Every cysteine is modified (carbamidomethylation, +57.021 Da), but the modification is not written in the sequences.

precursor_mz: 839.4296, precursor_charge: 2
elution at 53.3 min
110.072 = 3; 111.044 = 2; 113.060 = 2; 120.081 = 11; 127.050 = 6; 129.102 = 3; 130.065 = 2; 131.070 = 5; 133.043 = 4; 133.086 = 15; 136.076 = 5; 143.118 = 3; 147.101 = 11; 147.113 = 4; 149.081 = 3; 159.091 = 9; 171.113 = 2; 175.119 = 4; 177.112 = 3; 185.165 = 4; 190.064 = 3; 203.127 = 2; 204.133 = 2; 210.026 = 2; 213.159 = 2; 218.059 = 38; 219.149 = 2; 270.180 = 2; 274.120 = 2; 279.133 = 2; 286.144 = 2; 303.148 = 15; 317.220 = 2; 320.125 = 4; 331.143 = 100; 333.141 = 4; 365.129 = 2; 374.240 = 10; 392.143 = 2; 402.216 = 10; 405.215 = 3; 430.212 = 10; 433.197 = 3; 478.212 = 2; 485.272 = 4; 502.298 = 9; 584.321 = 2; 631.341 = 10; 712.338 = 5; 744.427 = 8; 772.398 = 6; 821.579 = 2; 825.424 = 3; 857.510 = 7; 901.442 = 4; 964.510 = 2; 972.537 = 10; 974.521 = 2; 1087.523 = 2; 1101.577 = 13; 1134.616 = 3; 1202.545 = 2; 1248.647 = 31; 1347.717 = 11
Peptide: CGLVFEDLLEQGGLK (0.99)
Calculated monoisotopic mass: 1676.8444 Da
Precursor mass error: +0.2 ppm
Explained intensity: 71%
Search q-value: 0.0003
Stretches of unproven order: C1-G2, G13-L14
Peak assignments: 120.081: Imm-F, 129.102: y1-H2O, 133.043: a1, 143.118: int. GL-CO, 147.113: y1, 171.113: int. GL, 185.165: int. LV-CO, 190.064: a2, 213.159: int. LV, 218.059: b2, 270.180: int. GLV, 303.148: a3, 317.220: y3, 331.143: b3, 374.240: y4, 392.143: int. FED, 402.216: a4, 430.212: b4, 485.272: y5-NH3, 502.298: y5, 631.341: y6, 744.427: y7, 857.510: y8, 972.537: y9, 1101.577: y10, 1248.647: y11, 1347.717: y12

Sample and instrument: The sample under study is from Arabidopsis thaliana. Experimental condition: material: anthers; time: flower stage 12-15; genotype: wild type; extract: anti-FLAG immunoprecipitation. Peptides were generated by digestion with trypsin. The mass spectrometer used was LTQ, with HCD as the fragmentation method.